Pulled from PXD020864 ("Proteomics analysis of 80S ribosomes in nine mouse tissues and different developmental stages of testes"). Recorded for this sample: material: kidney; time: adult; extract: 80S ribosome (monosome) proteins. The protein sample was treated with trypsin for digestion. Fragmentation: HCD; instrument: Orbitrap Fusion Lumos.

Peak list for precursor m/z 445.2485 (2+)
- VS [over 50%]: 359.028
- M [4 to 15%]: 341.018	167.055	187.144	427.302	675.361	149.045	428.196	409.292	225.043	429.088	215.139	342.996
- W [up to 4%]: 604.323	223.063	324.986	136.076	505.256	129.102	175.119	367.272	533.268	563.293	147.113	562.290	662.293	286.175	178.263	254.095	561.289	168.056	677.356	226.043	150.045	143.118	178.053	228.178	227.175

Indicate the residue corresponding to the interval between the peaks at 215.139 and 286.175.
The residue mass of alanine (A) is 71.037, which matches the gap of 71.036.

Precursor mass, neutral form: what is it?
Evaluating 2 × (m/z − 1.00728) gives 888.482 Da.

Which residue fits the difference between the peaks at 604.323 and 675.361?
The observed gap, 71.038, agrees with the residue mass of alanine (A), 71.037.

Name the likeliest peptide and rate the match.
{"TLAVQAMR": "99%"}

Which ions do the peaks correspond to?
175.119 → y1
505.256 → y4
604.323 → y5
675.361 → y6
215.139 → b2
286.175 → b3
187.144 → a2

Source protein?
Methyltransferase hypoxia inducible domain containing 1 (Methig1, Q76I26), residues 2 to 9 (shared; other genes: 2).